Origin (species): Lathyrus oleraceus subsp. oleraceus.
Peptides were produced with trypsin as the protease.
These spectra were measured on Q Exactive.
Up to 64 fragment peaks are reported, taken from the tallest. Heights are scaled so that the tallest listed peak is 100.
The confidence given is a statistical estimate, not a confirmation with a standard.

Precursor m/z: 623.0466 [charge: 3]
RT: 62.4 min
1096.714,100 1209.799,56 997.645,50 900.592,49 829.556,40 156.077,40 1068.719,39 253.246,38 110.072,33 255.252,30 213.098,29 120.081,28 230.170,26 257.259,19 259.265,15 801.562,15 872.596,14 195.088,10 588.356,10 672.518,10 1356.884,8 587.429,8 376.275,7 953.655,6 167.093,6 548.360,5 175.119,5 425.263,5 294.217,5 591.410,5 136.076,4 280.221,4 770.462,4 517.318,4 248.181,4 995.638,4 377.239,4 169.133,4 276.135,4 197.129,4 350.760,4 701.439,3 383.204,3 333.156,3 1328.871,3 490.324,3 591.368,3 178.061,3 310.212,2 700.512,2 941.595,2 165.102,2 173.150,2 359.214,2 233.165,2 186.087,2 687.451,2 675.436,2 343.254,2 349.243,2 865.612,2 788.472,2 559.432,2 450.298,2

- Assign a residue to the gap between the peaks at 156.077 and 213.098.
  A difference of 57.021 is observed; it matches glycine (G), residue mass 57.021.

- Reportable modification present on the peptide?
  Yes, modified as follows: a TMT 6/10/11-plex tag on the N-terminus and a TMT 6/10/11-plex tag on K1.

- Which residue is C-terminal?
  Histidine, symbol H.

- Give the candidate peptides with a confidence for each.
  (tmt)-K(tmt)IEAPVLFQGIGH
Certainty: 0.99

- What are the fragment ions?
  156.077 [y1], 213.098 [y2], 383.204 [y4], 587.429 [b1], 294.217 [b1^2], 700.512 [b2], 350.760 [b2^2], 829.556 [b3], 900.592 [b4], 997.645 [b5], 1096.714 [b6], 1209.799 [b7], 195.088 [y2-H2O], 490.324 [b5-H2O^2], 559.432 [a1], 672.518 [a2], 801.562 [a3], 872.596 [a4], 1068.719 [a6], 169.133 [int PV-CO], 186.087 [int QG], 197.129 [int PV], 276.135 [int FQ], 310.212 [int PVL], 333.156 [int FQG], 110.072 [imm(H)], 120.081 [imm(F)], 230.170 [intact tag]

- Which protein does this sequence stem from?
  Dolichyl-diphosphooligosaccharide--protein glycosyltransferase 48 kDa subunit (KIW84_074332, A0A9D4VS27, Pisum sativum), residues 173 to 185.